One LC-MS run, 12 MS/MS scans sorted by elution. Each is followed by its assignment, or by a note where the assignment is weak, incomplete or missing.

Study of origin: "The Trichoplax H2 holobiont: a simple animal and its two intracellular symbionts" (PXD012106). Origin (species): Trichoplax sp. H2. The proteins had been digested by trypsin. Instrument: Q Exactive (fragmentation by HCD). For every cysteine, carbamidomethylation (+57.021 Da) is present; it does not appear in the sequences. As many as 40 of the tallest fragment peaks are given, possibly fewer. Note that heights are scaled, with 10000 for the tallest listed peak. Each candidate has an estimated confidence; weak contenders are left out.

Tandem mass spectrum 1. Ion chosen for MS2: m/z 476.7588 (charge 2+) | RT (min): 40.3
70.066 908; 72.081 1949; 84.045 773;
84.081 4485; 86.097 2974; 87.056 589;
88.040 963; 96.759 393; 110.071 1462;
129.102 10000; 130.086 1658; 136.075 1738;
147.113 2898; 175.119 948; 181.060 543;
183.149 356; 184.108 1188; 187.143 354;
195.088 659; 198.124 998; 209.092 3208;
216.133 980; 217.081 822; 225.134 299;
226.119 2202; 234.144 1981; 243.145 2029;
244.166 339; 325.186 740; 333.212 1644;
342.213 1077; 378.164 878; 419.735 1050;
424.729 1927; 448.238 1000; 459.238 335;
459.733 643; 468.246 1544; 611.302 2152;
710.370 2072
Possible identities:
1. NKVYDVSK [0.99]
Theoretical neutral mass: 951.5025 Da; Cleavages seen: 7 of 7; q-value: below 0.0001; Order not shown by the fragments: none
Matched peaks: y1 147.113; y2 234.144; y3 333.212; y4 448.238; y5 611.302; y6 710.370; y7²⁺ 419.735; b2 243.145; b3 342.213; y1-H2O 129.102; y1-NH3 130.086; y2-H2O 216.133; b2-H2O 225.134; b2-NH3 226.119; b3-NH3 325.186; a1 87.056; prec-NH3²⁺ 468.246; int(VYD) 378.164; immonium V 72.081; immonium K-NH3 84.081; immonium D 88.040; immonium Y 136.075

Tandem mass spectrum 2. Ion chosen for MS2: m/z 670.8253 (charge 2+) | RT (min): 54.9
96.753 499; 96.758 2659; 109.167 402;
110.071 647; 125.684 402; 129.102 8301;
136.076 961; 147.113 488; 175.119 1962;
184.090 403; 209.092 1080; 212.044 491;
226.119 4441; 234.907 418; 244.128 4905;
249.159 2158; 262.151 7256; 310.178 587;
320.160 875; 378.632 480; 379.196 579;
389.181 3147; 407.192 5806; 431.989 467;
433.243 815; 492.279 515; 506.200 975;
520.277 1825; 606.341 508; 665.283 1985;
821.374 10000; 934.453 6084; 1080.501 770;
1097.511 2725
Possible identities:
1. DKYIGVSSNDSR [0.99]
Theoretical neutral mass: 1339.6368 Da; Cleavages seen: 6 of 11; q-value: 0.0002; From protein: ENTH domain-containing protein (TRIADDRAFT_28370, B3S2W7); Order not shown by the fragments: D1-K2, G5-V6, S7-D10
Matched peaks: y1 175.119; y2 262.151; y6 665.283; y8 821.374; y9 934.453; y10 1097.511; b2 244.128; b3 407.192; b4 520.277; y10-NH3 1080.501; b2-H2O 226.119; b3-H2O 389.181; a3 379.196; a4 492.279; int(YIGV) 433.243; immonium Y 136.076

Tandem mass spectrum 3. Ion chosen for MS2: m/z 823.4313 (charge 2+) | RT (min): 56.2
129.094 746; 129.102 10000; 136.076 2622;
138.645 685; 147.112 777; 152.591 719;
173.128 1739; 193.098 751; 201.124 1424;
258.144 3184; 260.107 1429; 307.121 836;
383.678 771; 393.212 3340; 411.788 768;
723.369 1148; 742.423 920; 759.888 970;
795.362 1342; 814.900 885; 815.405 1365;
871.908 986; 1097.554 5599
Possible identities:
1. SLGYKPEERPNEVK [0.90]
Theoretical neutral mass: 1644.8471 Da; Cleavages seen: 5 of 13; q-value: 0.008; From protein: Thioredoxin domain-containing protein (TRIADDRAFT_53799, B3RQ72); Order not shown by the fragments: S1-L2, Y4-K5, P6-E8, R9-V13
Matched peaks: y1 147.112; y6 742.423; y9 1097.554; y12²⁺ 723.369; b2 201.124; b3 258.144; y1-H2O 129.102; a2 173.128; immonium Y 136.076

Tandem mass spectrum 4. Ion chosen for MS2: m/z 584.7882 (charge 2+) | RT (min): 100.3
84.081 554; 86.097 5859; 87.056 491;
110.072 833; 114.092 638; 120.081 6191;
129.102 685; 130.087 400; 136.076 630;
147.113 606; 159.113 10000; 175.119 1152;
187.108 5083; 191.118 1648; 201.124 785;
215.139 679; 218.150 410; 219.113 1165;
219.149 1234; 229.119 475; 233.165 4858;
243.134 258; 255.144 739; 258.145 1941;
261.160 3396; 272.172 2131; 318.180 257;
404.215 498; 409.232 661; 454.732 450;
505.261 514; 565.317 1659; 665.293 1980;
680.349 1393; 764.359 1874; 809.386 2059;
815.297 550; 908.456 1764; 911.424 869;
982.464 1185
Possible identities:
1. SVAFVCTGEAK [0.99]
Theoretical neutral mass: 1167.5594 Da; Cleavages seen: 8 of 10; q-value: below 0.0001; From protein: 6-phosphogluconolactonase (TRIADDRAFT_23609, B3RVC2); Order not shown by the fragments: S1-V2, G8-E9
Matched peaks: y1 147.113; y2 218.150; y4 404.215; y5 505.261; y6 665.293; y7 764.359; y8 911.424; y9 982.464; b2 187.108; b3 258.145; y1-H2O 129.102; y1-NH3 130.087; y2-NH3 201.124; a2 159.113; int(AF-CO) 191.118; int(AF) 219.113; int(VAF) 318.180; immonium K-NH3 84.081; immonium F 120.081
Probably co-isolated: LFVEDGVHPR (2+), giving y1 175.119; b2 261.160; y2 272.172; y3 409.232; y5 565.317; y6 680.349; y7 809.386; y8 908.456

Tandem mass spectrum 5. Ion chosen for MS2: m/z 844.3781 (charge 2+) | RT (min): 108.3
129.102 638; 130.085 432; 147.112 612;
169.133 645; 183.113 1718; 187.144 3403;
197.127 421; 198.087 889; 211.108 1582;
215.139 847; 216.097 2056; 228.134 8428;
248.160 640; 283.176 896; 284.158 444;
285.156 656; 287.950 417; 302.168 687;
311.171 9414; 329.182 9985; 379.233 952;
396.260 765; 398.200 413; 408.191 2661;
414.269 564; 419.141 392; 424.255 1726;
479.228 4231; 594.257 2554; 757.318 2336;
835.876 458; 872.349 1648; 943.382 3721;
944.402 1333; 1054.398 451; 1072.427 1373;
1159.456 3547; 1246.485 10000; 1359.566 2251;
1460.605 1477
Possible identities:
1. INTISSEADYDACTK [0.99]
Theoretical neutral mass: 1686.7407 Da; Cleavages seen: 13 of 14; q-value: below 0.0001; From protein: N-acyl-aliphatic-L-amino acid amidohydrolase (TRIADDRAFT_50344, B3RWV3); Order not shown by the fragments: I1-N2
Matched peaks: y1 147.112; y2 248.160; y3 408.191; y4 479.228; y5 594.257; y6 757.318; y7 872.349; y8 943.382; y9 1072.427; y10 1159.456; y11 1246.485; y12 1359.566; b2 228.134; b3 329.182; y1-H2O 129.102; y1-NH3 130.085; b2-NH3 211.108; b3-H2O 311.171; b4-H2O 424.255; int(TI-CO) 187.144; int(TI-H2O) 197.127; int(NT-H2O) 198.087; int(TI) 215.139; int(NT) 216.097

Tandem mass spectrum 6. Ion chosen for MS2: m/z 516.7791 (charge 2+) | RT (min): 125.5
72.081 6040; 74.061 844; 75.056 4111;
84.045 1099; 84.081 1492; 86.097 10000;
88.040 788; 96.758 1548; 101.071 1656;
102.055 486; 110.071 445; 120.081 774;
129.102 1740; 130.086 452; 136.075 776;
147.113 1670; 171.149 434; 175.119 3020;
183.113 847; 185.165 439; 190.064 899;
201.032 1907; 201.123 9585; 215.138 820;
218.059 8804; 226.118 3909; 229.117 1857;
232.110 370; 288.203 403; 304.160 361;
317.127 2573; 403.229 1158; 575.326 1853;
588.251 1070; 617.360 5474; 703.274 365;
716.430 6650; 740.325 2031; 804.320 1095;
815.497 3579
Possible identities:
1. GCVVTLVER [0.99]
Theoretical neutral mass: 1031.5434 Da; Cleavages seen: 6 of 8; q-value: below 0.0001; From protein: Eukaryotic translation initiation factor 3 subunit C (TRIADDRAFT_57236, B3RYW2); Order not shown by the fragments: G1-C2, T5-L6
Matched peaks: y1 175.119; y2 304.160; y3 403.229; y5 617.360; y6 716.430; y7 815.497; b2 218.059; b3 317.127; a2 190.064; int(VT-H2O) 183.113; int(VT) 201.123; int(TL) 215.138; int(VE) 229.117; immonium V 72.081; immonium T 74.061; immonium E-H2O 84.045; immonium L/I 86.097; immonium E 102.055

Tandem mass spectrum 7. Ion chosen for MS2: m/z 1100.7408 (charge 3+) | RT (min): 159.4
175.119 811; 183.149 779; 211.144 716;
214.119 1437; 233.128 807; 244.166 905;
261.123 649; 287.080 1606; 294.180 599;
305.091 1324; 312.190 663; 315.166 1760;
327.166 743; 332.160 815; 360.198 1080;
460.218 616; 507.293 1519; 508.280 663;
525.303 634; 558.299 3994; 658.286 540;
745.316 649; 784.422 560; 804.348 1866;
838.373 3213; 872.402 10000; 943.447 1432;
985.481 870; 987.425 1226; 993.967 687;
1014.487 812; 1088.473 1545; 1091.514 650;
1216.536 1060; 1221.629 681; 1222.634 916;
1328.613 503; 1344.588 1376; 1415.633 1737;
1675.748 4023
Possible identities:
1. GSCIPNDQVCDMTNDCGDNSDEASCSTYK [0.60]
2. something else [0.40]
Matched peaks: y5 658.286; y6 745.316; b3 305.091; b3-H2O 287.080
Probably co-isolated: VNTPLPYAQQTDPGCPTGQR (2+), giving y1 175.119; b2 214.119; b3 315.166; y3 360.198; b5 525.303; y5 558.299; y8 872.402; y9 987.425; y10 1088.473; y11 1216.536; y12 1344.588; y13 1415.633; y15 1675.748

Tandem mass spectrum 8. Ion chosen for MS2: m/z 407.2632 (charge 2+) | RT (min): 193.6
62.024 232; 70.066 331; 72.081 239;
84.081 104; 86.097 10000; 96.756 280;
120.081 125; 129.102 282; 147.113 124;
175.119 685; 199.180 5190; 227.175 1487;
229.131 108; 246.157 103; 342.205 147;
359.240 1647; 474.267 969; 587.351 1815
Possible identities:
1. LLLDLAR [0.99]
Theoretical neutral mass: 812.5120 Da; Cleavages seen: 5 of 6; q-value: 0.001; From protein: Glucose-6-phosphate isomerase (TRIADDRAFT_19465, B3RJ35); Order not shown by the fragments: none
Matched peaks: y1 175.119; y2 246.157; y3 359.240; y4 474.267; y5 587.351; b2 227.175; y2-NH3 229.131; y6-NH3²⁺ 342.205; a2 199.180; immonium L/I 86.097

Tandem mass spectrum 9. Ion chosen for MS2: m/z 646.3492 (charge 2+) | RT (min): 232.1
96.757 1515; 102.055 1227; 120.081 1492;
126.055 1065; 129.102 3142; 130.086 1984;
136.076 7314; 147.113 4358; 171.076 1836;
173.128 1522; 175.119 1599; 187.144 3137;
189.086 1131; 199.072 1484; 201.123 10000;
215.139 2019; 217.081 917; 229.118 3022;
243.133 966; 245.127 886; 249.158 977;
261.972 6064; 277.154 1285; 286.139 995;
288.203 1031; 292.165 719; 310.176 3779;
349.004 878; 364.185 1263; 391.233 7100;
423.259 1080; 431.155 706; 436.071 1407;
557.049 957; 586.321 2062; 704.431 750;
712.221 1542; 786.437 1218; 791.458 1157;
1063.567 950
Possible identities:
1. DLGNTSVTIPFK [0.99]
Theoretical neutral mass: 1290.6820 Da; Cleavages seen: 6 of 11; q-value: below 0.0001; From protein: Cell division control protein 73 C-terminal domain-containing protein (TRIADDRAFT_53180, B3RNI8); Order not shown by the fragments: D1-L2, N4-T5, V7-I9, P10-F11
Matched peaks: y1 147.113; y3 391.233; y6 704.431; y7 791.458; y10 1063.567; b2 229.118; b3 286.139; y1-H2O 129.102; y1-NH3 130.086; y2-NH3 277.154; a2 201.123; immonium F 120.081

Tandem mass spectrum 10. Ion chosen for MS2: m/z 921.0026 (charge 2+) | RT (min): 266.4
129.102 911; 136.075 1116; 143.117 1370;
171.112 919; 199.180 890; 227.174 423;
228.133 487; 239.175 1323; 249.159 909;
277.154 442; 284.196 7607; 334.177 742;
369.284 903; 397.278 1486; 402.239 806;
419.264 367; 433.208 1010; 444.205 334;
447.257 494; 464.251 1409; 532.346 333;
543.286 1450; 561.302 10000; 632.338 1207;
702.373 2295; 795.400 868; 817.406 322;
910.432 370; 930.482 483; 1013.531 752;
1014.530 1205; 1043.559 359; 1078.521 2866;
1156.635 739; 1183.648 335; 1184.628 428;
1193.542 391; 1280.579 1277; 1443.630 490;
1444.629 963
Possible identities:
1. (+42.01)-SKVEQALILDPSTELR [0.90]
Theoretical neutral mass: 1839.9942 Da; Cleavages seen: 5 of 15; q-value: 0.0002; From protein: MSP domain-containing protein (TRIADDRAFT_52486, B3RIQ2); Order not shown by the fragments: S1-A6, P11-R16
Matched peaks: y6 702.373; y7 817.406; y8 930.482; y9 1043.559; y10 1156.635; b8-H2O²⁺ 447.257; b10-H2O²⁺ 561.302
Probably co-isolated: GLILYSDPADYAPPGYK (2+), giving b2 171.112; b3 284.196; b4 397.278; y6 632.338; y7 795.400; y11 1193.542; y13 1443.630

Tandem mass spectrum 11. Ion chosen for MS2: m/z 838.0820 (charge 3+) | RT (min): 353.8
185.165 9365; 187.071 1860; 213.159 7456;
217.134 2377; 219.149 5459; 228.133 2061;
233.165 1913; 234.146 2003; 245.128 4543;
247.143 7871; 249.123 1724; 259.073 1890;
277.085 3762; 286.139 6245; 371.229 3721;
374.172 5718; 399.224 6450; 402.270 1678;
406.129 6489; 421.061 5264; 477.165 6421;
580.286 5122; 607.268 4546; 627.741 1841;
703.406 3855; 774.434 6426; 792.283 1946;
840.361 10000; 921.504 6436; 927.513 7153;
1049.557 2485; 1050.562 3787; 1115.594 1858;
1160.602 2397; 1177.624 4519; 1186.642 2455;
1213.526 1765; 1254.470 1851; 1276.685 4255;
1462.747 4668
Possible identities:
1. DHM(+15.99)VNVQPFEIASTPDEAIALAK [0.90]
Theoretical neutral mass: 2511.2315 Da; Cleavages seen: 6 of 22; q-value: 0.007; From protein: Succinate--CoA ligase [GDP-forming] subunit beta, mitochondrial (TRIADDRAFT_55336, B3RUL6); Order not shown by the fragments: D1-Q7, P8-E10, S13-T14, P15-I19, A20-K23
Matched peaks: y4 402.270; y9 927.513; y11 1115.594; y12 1186.642; b7 840.361; b10 1213.526; b10²⁺ 607.268

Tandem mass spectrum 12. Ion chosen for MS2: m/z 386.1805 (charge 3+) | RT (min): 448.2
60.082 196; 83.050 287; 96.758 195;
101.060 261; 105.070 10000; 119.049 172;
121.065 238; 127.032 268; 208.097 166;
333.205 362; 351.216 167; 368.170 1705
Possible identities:
1. IASHYYCSR [0.60]
2. something else [0.40]
Matched peaks: b6²⁺ 368.170